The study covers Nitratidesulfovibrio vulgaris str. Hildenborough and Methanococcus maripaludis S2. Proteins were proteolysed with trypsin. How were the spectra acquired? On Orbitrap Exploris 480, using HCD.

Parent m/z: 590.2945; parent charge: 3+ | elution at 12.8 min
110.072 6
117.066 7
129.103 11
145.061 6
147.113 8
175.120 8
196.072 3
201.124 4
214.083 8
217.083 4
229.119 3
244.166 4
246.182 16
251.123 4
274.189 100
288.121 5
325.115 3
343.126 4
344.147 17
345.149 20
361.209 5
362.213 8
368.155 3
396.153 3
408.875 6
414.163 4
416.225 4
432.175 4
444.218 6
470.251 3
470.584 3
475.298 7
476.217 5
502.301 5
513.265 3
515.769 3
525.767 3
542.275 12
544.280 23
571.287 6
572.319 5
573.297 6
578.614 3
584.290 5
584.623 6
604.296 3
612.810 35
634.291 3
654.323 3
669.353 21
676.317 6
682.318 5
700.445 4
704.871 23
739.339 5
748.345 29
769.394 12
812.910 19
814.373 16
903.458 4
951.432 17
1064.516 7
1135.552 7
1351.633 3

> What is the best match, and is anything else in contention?
GSSEALHGAGREDIDVR
Estimated confidence: 99%
Other candidates: none in contention

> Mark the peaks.
175.120  y1 +R
274.189  y2 +V
502.301  y4 +ID
515.769  y9^2
544.280  y10^2 +G
612.810  y11^2 +H
669.353  y12^2 +L
704.871  y13^2 +A
769.394  y14^2 +E
513.265  y14^3
812.910  y15^2 +S
542.275  y15^3
571.287  y16^3 +S
145.061  b2 +GS
432.175  b5 +SEA
682.318  b7 +LH
739.339  b8 +G
634.291  b13^2
748.345  b15^2 +ID
604.296  y11-NH3^2
214.083  b3-H2O
343.126  b4-H2O
414.163  b5-H2O
117.066  a2
654.323  a7
584.290  p-H2O^3
584.623  p-NH3^3
201.124  int DI-CO
217.083  int SE
229.119  int DI
288.121  int SEA
344.147  int DID
110.072  H immonium